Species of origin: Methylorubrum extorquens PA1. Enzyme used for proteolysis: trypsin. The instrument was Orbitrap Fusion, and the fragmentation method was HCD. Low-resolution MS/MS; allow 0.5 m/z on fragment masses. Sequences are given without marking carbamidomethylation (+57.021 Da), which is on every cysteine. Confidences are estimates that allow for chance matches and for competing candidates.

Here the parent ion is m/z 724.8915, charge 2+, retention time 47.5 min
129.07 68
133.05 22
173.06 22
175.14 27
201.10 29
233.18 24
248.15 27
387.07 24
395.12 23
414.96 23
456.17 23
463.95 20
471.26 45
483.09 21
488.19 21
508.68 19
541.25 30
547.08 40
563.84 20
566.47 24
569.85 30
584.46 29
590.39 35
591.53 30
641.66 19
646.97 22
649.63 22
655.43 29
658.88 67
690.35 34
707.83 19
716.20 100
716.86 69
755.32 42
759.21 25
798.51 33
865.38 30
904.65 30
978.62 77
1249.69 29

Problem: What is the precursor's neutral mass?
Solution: 1447.768 Da, from (m/z − 1.00728) × 2.

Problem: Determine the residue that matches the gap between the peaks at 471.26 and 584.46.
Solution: gap=113.20; residue=leucine or isoleucine (L/I); residue mass=113.08

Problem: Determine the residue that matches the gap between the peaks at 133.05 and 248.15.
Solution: The spacing of 115.10 matches aspartate (D), whose residue mass is 115.03.

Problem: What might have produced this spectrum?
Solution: KAASLLADKVGFDN (confidence 99%)

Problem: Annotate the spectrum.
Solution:
133.05 y1
248.15 y2
395.12 y3
471.26 b5
566.47 b6-H2O
584.46 b6
655.43 b7
658.88 b13^2
716.20 parent-H2O^2
716.86 parent-NH3^2
865.38 y8
978.62 y9
1249.69 y12